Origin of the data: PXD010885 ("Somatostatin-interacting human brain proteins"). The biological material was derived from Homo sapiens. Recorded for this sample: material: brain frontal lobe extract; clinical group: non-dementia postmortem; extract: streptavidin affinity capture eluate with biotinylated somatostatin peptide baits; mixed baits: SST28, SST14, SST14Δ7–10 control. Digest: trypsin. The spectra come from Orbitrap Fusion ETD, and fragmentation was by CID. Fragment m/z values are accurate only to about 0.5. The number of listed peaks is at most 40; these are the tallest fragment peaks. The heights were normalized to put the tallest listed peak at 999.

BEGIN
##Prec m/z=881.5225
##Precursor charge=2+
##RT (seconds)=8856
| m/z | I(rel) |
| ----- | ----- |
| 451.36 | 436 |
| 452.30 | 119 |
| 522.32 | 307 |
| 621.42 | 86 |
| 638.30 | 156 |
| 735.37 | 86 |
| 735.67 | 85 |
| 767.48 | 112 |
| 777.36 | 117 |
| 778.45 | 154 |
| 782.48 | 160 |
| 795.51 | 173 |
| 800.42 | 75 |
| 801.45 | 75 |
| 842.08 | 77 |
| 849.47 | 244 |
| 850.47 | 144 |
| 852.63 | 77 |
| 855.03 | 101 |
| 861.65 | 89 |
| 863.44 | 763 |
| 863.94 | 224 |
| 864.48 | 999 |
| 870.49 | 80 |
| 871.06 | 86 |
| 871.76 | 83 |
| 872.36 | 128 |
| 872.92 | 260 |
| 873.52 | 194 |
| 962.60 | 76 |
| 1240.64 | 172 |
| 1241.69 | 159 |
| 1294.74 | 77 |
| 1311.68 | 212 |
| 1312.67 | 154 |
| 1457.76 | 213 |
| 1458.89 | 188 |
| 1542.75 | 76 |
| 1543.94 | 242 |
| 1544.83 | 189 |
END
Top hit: TVLIMELINNVAK(+304.21) (99%)
Formula: C72[13C]7H140N19[15N]O22S
Monoisotopic mass: 1761.0377 Da
Error: -4.1 ppm
Bonds covered: 6 of 12
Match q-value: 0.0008
Measured neutral mass: 1761.030 Da
Order taken from the database: T1-L7
Fragment ions: 451.36 (y1), 452.30 (y1 13C), 522.32 (y2), 621.42 (y3), 735.37 (y4), 782.48 (b7-H2O), 800.42 (b7), 849.47 (y5), 850.47 (y5 13C), 872.36 (prec-H2O^2), 962.60 (y6), 1240.64 (b11), 1241.69 (b11 13C), 1294.74 (b12-NH3), 1311.68 (b12), 1312.67 (b12 13C), 1543.94 (y11-H2O)